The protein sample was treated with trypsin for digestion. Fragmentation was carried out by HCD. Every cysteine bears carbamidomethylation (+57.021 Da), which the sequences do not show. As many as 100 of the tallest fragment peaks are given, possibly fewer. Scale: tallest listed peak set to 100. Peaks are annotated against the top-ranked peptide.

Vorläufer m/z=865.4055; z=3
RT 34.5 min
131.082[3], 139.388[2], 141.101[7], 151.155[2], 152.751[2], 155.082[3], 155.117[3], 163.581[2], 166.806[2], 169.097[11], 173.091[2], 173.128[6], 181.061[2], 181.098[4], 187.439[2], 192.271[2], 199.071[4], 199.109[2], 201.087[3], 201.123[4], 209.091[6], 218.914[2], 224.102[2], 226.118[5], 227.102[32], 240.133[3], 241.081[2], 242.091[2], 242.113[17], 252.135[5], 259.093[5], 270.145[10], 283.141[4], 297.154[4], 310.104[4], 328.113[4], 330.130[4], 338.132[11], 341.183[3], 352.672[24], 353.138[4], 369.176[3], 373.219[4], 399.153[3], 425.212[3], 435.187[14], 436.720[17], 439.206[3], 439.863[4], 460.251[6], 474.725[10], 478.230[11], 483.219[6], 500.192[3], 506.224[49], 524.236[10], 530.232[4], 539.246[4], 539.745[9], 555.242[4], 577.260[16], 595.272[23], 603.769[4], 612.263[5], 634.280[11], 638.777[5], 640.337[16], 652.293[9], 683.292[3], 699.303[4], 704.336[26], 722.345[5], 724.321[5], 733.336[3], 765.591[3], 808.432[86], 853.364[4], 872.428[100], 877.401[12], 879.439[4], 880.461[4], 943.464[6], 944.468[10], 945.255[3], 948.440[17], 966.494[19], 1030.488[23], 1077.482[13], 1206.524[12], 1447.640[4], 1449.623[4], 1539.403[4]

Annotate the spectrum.
373.22 y3 +PTR, 460.25 y4 +S, 704.34 y6 +PM(+15.99), 352.67 y6++, 872.43 y8 +PA, 436.72 y8++, 943.46 y9 +A, 1030.49 y10 +S, 227.10 b2 +EP, 524.24 b5 +EPA, 595.27 b6 +A, 652.29 b7 +G, 877.40 b9 +PQ, 948.44 b10 +A, 1077.48 b11 +E, 1206.52 b12 +E, 640.34 y6-CH4SO, 808.43 y8-CH4SO, 966.49 y10-CH4SO, 209.09 b2-H2O, 338.13 b3-H2O, 435.19 b4-H2O, 506.22 b5-H2O, 577.26 b6-H2O, 634.28 b7-H2O, 1447.64 b15-H2O, 199.11 a2, 141.10 int PA-CO, 155.08 int GP, 169.10 int PA, 173.09 int AT, 173.13 int TV-CO, 201.09 int AE, 201.12 int TV, 226.12 int PQ, 240.13 int PAA, 241.08 int EE-H2O, 259.09 int EE, 283.14 int GPQ, 297.15 int PQA, 330.13 int AEE, 369.18 int EPAA, 555.24 int PQAEE

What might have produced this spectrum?
#1 EPEPAAGPQAEESATVSAPAPM(+15.99)SPTR [0.99]

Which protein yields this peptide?
Sodium channel modifier 1 (SCNM1, Q9BWG6), residues 161 to 186.

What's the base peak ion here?
That peak, m/z 872.428, is y8: the last 8 residues (PAPMSPTR), charge 1+.

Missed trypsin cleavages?
None.

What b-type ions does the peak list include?
b2, b5, b6, b7, b9, b10, b11 and b12.